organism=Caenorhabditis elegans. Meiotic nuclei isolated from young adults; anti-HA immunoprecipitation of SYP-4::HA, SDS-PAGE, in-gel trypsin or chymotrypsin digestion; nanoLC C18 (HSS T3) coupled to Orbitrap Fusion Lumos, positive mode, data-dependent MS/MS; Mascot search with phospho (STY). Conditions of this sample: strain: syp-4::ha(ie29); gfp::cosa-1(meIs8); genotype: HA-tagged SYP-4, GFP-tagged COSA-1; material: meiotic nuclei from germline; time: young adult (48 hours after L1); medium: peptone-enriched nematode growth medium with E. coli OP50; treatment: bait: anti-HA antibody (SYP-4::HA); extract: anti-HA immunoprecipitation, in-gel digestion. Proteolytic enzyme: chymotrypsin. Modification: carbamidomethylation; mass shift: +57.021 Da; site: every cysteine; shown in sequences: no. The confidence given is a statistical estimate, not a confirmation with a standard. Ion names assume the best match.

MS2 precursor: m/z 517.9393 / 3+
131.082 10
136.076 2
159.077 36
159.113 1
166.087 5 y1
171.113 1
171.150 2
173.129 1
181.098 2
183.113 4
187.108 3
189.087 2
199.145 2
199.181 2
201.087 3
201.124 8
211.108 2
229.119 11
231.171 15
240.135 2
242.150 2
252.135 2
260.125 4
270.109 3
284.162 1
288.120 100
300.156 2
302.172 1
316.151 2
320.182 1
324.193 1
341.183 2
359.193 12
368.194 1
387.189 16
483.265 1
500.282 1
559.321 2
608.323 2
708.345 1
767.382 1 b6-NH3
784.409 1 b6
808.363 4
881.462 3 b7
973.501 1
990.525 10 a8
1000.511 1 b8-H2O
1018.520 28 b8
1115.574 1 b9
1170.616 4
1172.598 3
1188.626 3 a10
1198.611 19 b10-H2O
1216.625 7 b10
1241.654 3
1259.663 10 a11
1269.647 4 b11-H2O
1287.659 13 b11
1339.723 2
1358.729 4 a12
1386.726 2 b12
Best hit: ERIRDNPHPTAVF [confident, 99%]
Theoretical neutral mass: 1550.7954 Da
Precursor error: +0.4 ppm
Explained intensity: 28%
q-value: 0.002
Source protein: Carbonic anhydrase (bca-2, D3NQA9)
Protein positions: 27-39
Neutral mass: 1550.796 Da
Order not shown by the fragments: E1-N6